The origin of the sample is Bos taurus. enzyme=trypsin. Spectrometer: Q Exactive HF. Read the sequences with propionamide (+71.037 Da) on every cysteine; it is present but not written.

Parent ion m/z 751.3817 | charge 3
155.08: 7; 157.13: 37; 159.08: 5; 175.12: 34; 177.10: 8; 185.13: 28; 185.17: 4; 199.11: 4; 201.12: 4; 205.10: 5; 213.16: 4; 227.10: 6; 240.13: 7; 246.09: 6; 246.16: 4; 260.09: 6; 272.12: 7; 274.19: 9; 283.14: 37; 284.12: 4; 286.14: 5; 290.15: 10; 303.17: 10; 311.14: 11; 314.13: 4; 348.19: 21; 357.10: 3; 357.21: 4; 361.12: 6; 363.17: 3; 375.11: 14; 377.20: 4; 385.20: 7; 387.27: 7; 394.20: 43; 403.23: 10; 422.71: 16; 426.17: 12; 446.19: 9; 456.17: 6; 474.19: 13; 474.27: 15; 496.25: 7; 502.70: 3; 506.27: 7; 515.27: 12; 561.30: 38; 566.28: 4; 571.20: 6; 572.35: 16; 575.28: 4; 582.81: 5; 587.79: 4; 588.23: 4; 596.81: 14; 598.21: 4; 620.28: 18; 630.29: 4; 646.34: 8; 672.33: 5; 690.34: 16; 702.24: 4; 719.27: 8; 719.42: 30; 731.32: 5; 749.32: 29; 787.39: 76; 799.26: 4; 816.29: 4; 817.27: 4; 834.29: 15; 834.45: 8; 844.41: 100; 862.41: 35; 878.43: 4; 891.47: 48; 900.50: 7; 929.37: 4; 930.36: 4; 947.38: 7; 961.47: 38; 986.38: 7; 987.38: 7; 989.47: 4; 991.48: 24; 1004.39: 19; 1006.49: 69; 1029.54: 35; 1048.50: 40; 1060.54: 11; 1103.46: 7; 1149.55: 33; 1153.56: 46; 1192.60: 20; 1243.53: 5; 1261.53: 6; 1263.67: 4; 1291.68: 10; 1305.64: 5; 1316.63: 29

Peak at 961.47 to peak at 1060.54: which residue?
Between the peaks lies a gap of 99.07, matching valine (V), for which the residue mass is 99.07.

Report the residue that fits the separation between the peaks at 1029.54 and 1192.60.
The gap amounts to 163.06; the matching residue is tyrosine (Y) at residue mass 163.06.

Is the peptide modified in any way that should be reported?
None.

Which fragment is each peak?
- y1 +R, 175.12
- y2 +A, 246.16
- y3 +M, 377.20
- y5 +NE, 620.28
- y6 +E, 749.32
- y7 +L, 862.41
- y8 +V, 961.47
- y9 +V, 1060.54
- b7, 900.50
- b8 +E, 1029.54
- b8^2, 515.27
- b9 +Y, 1192.60
- b9^2, 596.81
- b10 +V, 1291.68
- b10^2, 646.34
- y6-H2O, 731.32
- y7-H2O, 844.41
- b8-H2O^2, 506.27
- b9-H2O^2, 587.79
- a10, 1263.67

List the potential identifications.
QLRPLYEEYVVLENEMAR
How sure: very high, 98%
Likely co-fragmented peptide: SGDDVNMDIGVTGFGPESAIDR, charge 3, m/z 751.34; its peaks: b3 260.09, y2 290.15, b4 375.11, y3 403.23, y4 474.27, y5 561.30, b6 588.23, y6 690.34, b7 719.27, y7 787.39, b8 834.29, y9 991.48, b10 1004.39, y10 1048.50, b11 1103.46, y11 1149.55, b13 1261.53, y13 1305.64